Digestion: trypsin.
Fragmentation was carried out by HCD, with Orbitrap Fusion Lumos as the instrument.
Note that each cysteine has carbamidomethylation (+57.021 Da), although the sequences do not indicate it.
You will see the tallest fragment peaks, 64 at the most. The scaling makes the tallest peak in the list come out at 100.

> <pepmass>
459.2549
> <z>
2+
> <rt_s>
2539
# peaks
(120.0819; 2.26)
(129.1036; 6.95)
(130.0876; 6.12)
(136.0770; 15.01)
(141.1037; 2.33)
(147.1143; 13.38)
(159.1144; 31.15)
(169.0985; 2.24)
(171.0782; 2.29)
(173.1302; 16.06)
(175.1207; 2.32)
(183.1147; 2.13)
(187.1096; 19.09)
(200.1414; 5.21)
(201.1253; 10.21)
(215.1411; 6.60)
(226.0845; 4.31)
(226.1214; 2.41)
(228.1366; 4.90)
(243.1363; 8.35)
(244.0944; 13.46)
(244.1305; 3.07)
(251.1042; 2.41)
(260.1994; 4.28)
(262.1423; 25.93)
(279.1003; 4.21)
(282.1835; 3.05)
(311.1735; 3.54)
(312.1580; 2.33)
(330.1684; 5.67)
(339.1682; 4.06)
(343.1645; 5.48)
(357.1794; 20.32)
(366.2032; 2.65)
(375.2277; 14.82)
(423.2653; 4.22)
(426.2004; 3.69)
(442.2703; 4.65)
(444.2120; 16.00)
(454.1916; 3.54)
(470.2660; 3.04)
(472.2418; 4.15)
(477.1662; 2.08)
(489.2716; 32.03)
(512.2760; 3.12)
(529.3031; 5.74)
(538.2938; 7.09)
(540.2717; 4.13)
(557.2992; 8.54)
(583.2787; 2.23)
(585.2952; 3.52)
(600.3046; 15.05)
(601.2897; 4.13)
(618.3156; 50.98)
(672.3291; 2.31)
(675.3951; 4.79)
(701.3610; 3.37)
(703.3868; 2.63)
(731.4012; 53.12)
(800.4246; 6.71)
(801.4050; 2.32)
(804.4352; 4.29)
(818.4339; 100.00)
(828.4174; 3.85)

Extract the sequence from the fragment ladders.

Precursor record: m/z 459.2549 | charge 2+ | neutral mass 916.495 Da.

The y series is read from the C-terminus and starts from water plus a proton (19.018):
y1 147.1143: +128.0965 = K
y2 262.1423: +115.0280 = D
y3 375.2277: +113.0854 = L/I
y4 489.2716: +114.0439 = N
y5 618.3156: +129.0440 = E
y6 731.4012: +113.0856 = L/I
y7 818.4339: +87.0327 = S
End of the y ladder to MH+: 99.07 = V

We match the spectrum to VSIENIDK, calculated mass 916.487 Da. These steps cannot tell L from I.

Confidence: secure, 99%
Annotation:
129.1036  y1-H2O
130.0876  y1-NH3
147.1143  y1
159.1144  a2
169.0985  b2-H2O
173.1302  internal-SI-CO
183.1147  internal-SI-H2O
187.1096  b2
200.1414  internal-NI-CO
201.1253  internal-SI
215.1411  internal-IE-CO
226.0845  internal-EN-H2O
228.1366  internal-NI
243.1363  internal-IE
244.0944  internal-EN
244.1305  y2-H2O
262.1423  y2
282.1835  b3-H2O
312.1580  internal-SIE-H2O
330.1684  internal-SIE
339.1682  internal-IEN-H2O
343.1645  internal-NID
357.1794  internal-IEN
366.2032  y6(2+)
375.2277  y3
444.2120  internal-SIEN
470.2660  internal-IENI
472.2418  y4-NH3
489.2716  y4
600.3046  y5-H2O
601.2897  y5-NH3
618.3156  y5
731.4012  y6
800.4246  y7-H2O
801.4050  y7-NH3
818.4339  y7